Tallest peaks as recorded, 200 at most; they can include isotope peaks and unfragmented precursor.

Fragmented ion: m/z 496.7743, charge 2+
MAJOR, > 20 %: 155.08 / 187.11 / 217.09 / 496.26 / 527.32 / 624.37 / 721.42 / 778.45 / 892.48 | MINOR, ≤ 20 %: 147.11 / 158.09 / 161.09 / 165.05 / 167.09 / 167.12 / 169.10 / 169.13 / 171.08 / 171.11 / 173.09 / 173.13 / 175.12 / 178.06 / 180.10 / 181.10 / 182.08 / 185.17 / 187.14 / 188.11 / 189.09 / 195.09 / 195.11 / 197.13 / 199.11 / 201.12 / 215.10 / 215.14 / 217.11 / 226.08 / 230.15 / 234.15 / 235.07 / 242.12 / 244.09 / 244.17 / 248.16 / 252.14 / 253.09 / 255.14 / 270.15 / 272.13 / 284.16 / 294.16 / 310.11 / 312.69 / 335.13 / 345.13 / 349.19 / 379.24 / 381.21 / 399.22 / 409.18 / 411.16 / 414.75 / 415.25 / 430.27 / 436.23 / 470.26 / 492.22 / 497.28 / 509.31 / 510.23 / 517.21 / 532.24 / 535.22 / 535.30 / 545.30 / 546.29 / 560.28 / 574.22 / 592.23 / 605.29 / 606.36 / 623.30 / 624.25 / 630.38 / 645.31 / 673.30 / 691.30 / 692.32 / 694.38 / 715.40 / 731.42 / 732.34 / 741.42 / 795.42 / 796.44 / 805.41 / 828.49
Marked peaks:
147.11 → y1
187.11 → a2
188.11 → a2 iso1
215.10 → b2
234.15 → y2
252.14 → GPP internal
272.13 → b3
284.16 → PVS internal
312.69 → y6++
349.19 → GPPP internal
381.21 → y8-NH3++
430.27 → y4
509.31 → y5-H2O
527.32 → y5
606.36 → y6-H2O
624.37 → y6
721.42 → y7
778.45 → y8
Interpretation: DVGPPPPVSK
Est. probability: 99%
Modifications: none
Formula: C45H73N11O14
Theoretical neutral mass: 991.5338 Da
Matched intensity: 38%
Backbone bonds with an ion: 7 of 9
Taxon: Homo sapiens
Order not shown by the fragments: D1-V2, P7-V8

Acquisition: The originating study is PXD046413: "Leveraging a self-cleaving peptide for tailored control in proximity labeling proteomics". Source organism: Homo sapiens. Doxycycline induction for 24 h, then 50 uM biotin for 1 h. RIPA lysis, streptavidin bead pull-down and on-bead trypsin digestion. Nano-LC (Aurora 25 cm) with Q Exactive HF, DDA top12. Sample conditions: material: cells; extract: streptavidin pull-down of biotinylated proteins. Proteins were cut into peptides with trypsin. Instrument of acquisition: Q Exactive HF. Processing: isotope clusters collapsed and converted to charge 1; other peaks left as measured.